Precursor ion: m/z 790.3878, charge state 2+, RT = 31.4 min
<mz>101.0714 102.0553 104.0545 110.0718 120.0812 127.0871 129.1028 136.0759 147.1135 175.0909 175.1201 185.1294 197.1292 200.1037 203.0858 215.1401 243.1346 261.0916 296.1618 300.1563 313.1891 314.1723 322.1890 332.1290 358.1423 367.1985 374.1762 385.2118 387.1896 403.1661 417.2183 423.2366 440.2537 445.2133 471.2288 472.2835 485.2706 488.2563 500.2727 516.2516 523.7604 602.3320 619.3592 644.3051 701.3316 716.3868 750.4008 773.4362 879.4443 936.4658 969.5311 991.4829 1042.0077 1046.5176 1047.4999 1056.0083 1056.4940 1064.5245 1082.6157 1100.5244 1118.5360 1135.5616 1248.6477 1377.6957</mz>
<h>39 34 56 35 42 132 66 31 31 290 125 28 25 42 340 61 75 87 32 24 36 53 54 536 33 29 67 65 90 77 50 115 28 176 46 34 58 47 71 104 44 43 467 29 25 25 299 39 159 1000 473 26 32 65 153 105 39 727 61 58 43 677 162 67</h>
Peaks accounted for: y8 (936.4658) | y9 (1064.5245) | y10 (1135.5616) | b3 (332.1290) | y5 (619.3592) | b2 (203.0858) | y6 (750.4008) | a2 (175.0909) | b4 (445.2133) | y11 (1248.6477) | y7 (879.4443) | y9-NH3 (1047.4999) | y1 (175.1201) | y3 (423.2366) | b5 (516.2516) | int(ME) (261.0916) | int(EL) (243.1346) | int(MEL) (374.1762) | y12 (1377.6957) | y9-H2O (1046.5176) | int(EL-CO) (215.1401) | imm(M) (104.0545) | y2 (322.1890) | int(ELA) (314.1723) | a4 (417.2183) | a5 (488.2563) | y9-H2O^2+ (523.7604) | y5-NH3 (602.3320) | y10-NH3 (1118.5360) | int(AQ) (200.1037) | imm(F) (120.0812) | imm(Q) (101.0714) | int(LAQ) (313.1891) | imm(E) (102.0553) | int(EMP) (358.1423) | int(ELA-H2O) (296.1618) | b6 (644.3051) | int(LA) (185.1294) | b7 (701.3316) | int(PV) (197.1292)
Potential peptides:
1. AMELAQGEMPVTFR 99%
Precursor mass error: +4.8 ppm
Share of listed intensity explained: 80%
Cleavages seen: 11 of 13
Protein's organism: Nitratidesulfovibrio vulgaris
Precursor neutral mass: 1578.761 Da
Residues the ladder does not order: A1-M2, P10-V11

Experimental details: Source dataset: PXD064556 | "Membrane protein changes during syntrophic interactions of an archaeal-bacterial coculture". Organisms in this study: Nitratidesulfovibrio vulgaris str. Hildenborough and Methanococcus maripaludis S2. Sample conditions: material: whole cells; medium: CCMA medium, anaerobic, 37 °C; time: stationary phase. The protein sample was treated with trypsin for digestion. Run on Orbitrap Exploris 480, fragmented with HCD.